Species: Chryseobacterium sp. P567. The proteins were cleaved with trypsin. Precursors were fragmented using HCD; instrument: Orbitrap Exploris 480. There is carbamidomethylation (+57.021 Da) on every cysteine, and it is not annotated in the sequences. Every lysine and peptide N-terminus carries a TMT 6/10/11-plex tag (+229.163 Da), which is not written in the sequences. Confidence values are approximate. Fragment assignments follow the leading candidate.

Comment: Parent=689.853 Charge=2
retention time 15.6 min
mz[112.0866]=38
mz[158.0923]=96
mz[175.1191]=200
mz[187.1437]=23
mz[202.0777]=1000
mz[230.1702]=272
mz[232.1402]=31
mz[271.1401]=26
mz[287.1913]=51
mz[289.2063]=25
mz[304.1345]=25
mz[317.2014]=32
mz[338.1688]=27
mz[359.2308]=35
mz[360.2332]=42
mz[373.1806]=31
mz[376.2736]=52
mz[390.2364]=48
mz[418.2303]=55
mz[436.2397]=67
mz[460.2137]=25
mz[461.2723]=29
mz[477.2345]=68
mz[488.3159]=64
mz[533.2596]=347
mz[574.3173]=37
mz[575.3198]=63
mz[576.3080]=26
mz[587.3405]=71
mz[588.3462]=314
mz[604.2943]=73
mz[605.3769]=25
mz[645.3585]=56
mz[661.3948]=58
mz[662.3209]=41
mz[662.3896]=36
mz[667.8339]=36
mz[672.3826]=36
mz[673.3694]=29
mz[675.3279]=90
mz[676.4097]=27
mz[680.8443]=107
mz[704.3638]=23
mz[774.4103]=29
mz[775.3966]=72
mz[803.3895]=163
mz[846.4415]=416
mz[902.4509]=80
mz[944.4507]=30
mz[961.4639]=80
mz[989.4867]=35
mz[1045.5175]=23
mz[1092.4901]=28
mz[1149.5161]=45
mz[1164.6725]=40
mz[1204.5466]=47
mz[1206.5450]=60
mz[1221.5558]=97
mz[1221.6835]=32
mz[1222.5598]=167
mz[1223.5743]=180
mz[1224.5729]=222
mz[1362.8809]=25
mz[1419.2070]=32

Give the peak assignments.
112.0866 immonium R-NH3; 158.0923 y1-NH3; 175.1191 y1; 230.1702 cleaved tag; 232.1402 y2; 271.1401 internal-AAQ; 287.1913 b1; 373.1806 y4-NH3; 390.2364 a2; 418.2303 b2; 460.2137 y5-NH3; 477.2345 y5; 533.2596 b3; 576.3080 y6; 604.2943 b4; 675.3279 b5; 680.8443 p-H2O²⁺; 704.3638 y7; 775.3966 y8; 803.3895 b6; 846.4415 y9; 902.4509 b7; 944.4507 y10-NH3; 961.4639 y10; 989.4867 b8; 1092.4901 y11

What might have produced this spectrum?
GMDAAQVSGTGR
Probability: 0.99